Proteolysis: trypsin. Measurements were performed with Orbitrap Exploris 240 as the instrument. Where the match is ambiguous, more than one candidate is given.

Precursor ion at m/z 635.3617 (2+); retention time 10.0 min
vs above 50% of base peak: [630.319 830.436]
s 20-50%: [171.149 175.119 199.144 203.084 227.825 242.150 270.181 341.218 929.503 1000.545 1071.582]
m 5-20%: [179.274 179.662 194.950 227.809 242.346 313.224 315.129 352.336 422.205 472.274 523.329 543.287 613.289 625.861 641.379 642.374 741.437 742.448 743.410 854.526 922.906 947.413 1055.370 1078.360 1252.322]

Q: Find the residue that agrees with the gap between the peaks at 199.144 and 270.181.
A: The match is alanine (A): gap 71.037, residue mass 71.037.

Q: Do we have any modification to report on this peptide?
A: None to report.

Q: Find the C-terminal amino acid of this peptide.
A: R = arginine.

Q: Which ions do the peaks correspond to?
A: 175.119 is y1 +R, 543.287 is y5, 630.319 is y6 +S, 743.410 is y7 +I, 830.436 is y8 +S, 929.503 is y9 +V, 1000.545 is y10 +A, 1071.582 is y11 +A, 199.144 is b2 +VV, 270.181 is b3 +A, 341.218 is b4 +A, 613.289 is y6-NH3, 171.149 is a2, 313.224 is a4, 242.150 is int VAA

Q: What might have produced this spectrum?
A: VVAAVSISGPVDR [high]

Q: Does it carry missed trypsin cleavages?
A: No, none.

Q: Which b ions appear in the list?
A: b2, b3 and b4.